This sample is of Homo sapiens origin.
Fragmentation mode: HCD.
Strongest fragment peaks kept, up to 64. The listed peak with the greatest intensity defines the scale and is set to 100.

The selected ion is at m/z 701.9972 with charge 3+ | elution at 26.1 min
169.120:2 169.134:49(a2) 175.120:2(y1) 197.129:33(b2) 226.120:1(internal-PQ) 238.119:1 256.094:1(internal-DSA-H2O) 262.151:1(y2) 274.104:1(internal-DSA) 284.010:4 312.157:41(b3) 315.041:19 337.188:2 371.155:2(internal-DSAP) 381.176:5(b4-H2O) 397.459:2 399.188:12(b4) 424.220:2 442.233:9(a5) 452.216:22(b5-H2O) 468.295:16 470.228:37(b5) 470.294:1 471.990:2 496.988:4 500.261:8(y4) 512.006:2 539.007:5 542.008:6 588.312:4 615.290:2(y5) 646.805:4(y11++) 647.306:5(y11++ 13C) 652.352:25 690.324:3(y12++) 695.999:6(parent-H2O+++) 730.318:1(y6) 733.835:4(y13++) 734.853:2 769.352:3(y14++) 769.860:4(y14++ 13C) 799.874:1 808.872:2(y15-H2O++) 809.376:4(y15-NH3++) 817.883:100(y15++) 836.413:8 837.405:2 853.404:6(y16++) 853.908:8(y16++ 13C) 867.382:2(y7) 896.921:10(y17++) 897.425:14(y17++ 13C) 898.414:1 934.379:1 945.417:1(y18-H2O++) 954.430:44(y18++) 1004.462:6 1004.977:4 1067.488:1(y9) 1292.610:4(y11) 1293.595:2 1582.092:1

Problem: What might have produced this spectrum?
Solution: PVDSAPASSPQLSHDDTHSR (0.99)

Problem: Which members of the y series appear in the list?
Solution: y1, y2, y4, y5, y6, y7, y9, y11, y12, y13, y14, y15, y16, y17 and y18.

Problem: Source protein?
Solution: Dystrophin (DMD, P11532), residues 3417 to 3436.